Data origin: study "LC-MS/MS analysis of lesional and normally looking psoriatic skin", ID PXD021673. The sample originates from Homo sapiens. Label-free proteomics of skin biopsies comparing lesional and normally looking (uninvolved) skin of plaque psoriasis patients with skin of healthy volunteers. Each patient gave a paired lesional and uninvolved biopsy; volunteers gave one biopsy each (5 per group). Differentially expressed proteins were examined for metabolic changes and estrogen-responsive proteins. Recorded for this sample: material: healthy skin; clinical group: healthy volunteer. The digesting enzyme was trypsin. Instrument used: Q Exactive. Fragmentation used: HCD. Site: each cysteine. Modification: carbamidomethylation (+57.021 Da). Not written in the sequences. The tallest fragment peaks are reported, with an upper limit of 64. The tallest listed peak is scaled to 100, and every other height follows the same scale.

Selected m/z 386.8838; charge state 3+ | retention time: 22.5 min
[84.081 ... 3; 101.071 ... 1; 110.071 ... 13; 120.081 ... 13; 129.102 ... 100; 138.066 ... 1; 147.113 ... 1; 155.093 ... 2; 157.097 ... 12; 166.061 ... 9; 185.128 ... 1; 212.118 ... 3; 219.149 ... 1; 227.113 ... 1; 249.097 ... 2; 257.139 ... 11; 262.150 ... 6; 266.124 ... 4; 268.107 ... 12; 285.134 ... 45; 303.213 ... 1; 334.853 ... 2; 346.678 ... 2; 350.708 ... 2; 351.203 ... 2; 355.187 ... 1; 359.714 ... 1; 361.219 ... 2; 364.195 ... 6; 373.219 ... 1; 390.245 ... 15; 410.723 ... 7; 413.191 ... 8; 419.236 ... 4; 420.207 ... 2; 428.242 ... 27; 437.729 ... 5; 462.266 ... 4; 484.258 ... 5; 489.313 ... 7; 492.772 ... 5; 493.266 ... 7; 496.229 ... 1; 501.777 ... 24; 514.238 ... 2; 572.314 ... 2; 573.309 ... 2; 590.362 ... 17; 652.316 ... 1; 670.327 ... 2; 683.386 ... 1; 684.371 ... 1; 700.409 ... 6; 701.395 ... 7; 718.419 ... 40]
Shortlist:
#1 GVFHQTVSRK	99%
Error: -0.8 ppm; Backbone bonds with an ion: 8 of 9; From protein: Collagen alpha-1(VI) chain (COL6A1, P12109); Species: Homo sapiens; Stretches of unproven order: G1-V2
Fragment matches:
[84.081 ... 3 [immonium K-NH3]; 101.071 ... 1 [immonium Q]; 110.071 ... 13 [immonium H]; 120.081 ... 13 [immonium F]; 129.102 ... 100 [a2]; 138.066 ... 1 [?]; 147.113 ... 1 [y1]; 155.093 ... 2 [?]; 157.097 ... 12 [b2]; 166.061 ... 9 [?]; 185.128 ... 1 [?]; 212.118 ... 3 [?]; 219.149 ... 1 [?]; 227.113 ... 1 [?]; 249.097 ... 2 [?]; 257.139 ... 11 [FH-CO internal]; 262.150 ... 6 [?]; 266.124 ... 4 [HQ internal]; 268.107 ... 12 [?]; 285.134 ... 45 [FH internal]; 303.213 ... 1 [y2]; 334.853 ... 2 [y8³⁺]; 346.678 ... 2 [?]; 350.708 ... 2 [y6-H2O²⁺]; 351.203 ... 2 [y6-NH3²⁺]; 355.187 ... 1 [?]; 359.714 ... 1 [y6²⁺]; 361.219 ... 2 [?]; 364.195 ... 6 [?]; 373.219 ... 1 [y3-NH3]; 390.245 ... 15 [y3]; 410.723 ... 7 [?]; 413.191 ... 8 [FHQ internal]; 419.236 ... 4 [y7-H2O²⁺]; 420.207 ... 2 [b8-NH3²⁺]; 428.242 ... 27 [y7²⁺]; 437.729 ... 5 [?]; 462.266 ... 4 [?]; 484.258 ... 5 [?]; 489.313 ... 7 [y4]; 492.772 ... 5 [y8-H2O²⁺]; 493.266 ... 7 [y8-NH3²⁺]; 496.229 ... 1 [?]; 501.777 ... 24 [y8²⁺]; 514.238 ... 2 [FHQT internal]; 572.314 ... 2 [?]; 573.309 ... 2 [?]; 590.362 ... 17 [y5]; 652.316 ... 1 [b6-H2O]; 670.327 ... 2 [b6]; 683.386 ... 1 [?]; 684.371 ... 1 [?]; 700.409 ... 6 [y6-H2O]; 701.395 ... 7 [y6-NH3]; 718.419 ... 40 [y6]]